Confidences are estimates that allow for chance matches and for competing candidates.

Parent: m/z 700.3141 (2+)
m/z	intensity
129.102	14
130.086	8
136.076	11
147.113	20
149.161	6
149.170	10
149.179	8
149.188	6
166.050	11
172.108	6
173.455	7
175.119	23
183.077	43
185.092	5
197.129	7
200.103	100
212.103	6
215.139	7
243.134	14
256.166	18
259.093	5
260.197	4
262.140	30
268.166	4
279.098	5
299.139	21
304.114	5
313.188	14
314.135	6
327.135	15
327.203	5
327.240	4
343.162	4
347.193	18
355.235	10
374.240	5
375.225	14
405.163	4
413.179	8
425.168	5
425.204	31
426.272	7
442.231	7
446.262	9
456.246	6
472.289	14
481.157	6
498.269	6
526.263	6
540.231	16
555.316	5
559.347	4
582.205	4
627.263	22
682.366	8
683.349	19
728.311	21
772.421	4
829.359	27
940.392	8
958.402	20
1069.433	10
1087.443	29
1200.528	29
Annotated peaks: 147.113 is y1 +K; 262.140 is y2 +D; 425.204 is y3 +Y; 540.231 is y4 +D; 627.263 is y5 +S; 728.311 is y6 +T; 829.359 is y7 +T; 958.402 is y8 +E; 1087.443 is y9 +E; 1200.528 is y10 +I; 200.103 is b2 +AQ; 313.188 is b3 +I; 442.231 is b4 +E; 129.102 is y1-H2O; 130.086 is y1-NH3; 940.392 is y8-H2O; 1069.433 is y9-H2O; 183.077 is b2-NH3; 172.108 is a2; 215.139 is int(IE-CO); 243.134 is int(IE); 259.093 is int(EE); 279.098 is int(DY); 304.114 is int(TSD); 405.163 is int(TTSD); 481.157 is int(SDYD); 136.076 is Imm-Y
Call: AQIEETTSDYDK (0.99)
Error: -1.0 ppm
Share of listed intensity explained: 62%
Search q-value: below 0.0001
From protein: Chaperonin GroEL (groL, D5RAT3)
Protein positions: 349-360
Observed mass: 1398.614 Da
Order not fixed by the main ion series: A1-Q2

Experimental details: Sample origin: Fusobacterium nucleatum subsp. nucleatum ATCC 23726. Recorded for this sample: strain: ATCC 23726; material: cells; genome: NZ_CP028109.1. The digesting enzyme was trypsin. Peptides were fragmented with HCD and the spectra were recorded on Orbitrap Fusion.